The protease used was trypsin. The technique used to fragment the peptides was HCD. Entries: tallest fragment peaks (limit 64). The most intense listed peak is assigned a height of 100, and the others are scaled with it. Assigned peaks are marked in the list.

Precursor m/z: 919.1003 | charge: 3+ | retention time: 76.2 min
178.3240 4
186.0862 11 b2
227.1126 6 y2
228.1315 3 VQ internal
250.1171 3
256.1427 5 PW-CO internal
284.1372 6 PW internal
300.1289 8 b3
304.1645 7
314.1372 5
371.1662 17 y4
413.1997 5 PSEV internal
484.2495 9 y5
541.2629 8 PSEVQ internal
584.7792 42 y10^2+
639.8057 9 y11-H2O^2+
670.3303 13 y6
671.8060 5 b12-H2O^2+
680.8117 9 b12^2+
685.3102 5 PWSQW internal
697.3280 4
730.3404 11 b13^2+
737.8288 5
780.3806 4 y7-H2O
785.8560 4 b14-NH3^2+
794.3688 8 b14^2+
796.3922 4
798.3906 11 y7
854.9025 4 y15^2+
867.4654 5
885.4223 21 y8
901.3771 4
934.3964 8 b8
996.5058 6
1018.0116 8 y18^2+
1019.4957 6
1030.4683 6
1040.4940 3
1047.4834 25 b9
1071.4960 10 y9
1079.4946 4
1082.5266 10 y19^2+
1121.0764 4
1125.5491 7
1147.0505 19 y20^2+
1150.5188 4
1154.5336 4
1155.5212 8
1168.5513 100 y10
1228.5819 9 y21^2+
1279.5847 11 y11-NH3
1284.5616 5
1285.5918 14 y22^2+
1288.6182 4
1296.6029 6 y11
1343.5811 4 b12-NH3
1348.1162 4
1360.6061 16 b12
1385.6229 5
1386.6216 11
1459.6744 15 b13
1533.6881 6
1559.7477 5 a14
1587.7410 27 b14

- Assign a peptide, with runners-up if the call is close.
  ANNYEEGRIPSEVQPWSQWIGSHA
Confidence: very strong